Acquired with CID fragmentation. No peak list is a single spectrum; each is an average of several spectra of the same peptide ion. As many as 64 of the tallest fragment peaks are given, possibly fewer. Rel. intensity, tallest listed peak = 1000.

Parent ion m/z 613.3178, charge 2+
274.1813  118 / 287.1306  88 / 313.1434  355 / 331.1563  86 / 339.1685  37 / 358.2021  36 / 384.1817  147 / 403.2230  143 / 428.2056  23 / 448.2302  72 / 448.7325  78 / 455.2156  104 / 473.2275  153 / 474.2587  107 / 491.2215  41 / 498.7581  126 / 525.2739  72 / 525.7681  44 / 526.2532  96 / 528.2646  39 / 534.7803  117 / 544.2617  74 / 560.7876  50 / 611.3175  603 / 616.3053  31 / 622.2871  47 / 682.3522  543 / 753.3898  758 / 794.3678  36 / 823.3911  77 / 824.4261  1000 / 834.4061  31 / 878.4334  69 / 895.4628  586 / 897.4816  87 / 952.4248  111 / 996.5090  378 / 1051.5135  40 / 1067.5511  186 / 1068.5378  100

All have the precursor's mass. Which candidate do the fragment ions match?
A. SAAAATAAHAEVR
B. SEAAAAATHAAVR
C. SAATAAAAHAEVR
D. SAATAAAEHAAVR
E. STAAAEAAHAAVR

C - SAATAAAAHAEVR.

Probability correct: 0.99
Annotation: y2+ 274.18, b4-H2O+ 313.14, b4+ 331.16, b5-H2O+ 384.18, y3+ 403.22, y9++ 448.23, y9++ iso1 448.73, b6-H2O+ 455.22, b6+ 473.23, y4+ 474.26, y10++ 498.76, y11-H2O++ 525.27, y11-NH3++ 525.77, b12++ 526.25, b7+ 544.26, y12-H2O++ 560.79, y5+ 611.32, y6+ 682.35, y7+ 753.39, b10+ 823.39, y8+ 824.43, y9-NH3+ 878.43, y9+ 895.46, b11+ 952.42, y10+ 996.51, b12+ 1051.51, y11+ 1067.55, y11+ iso1 1068.54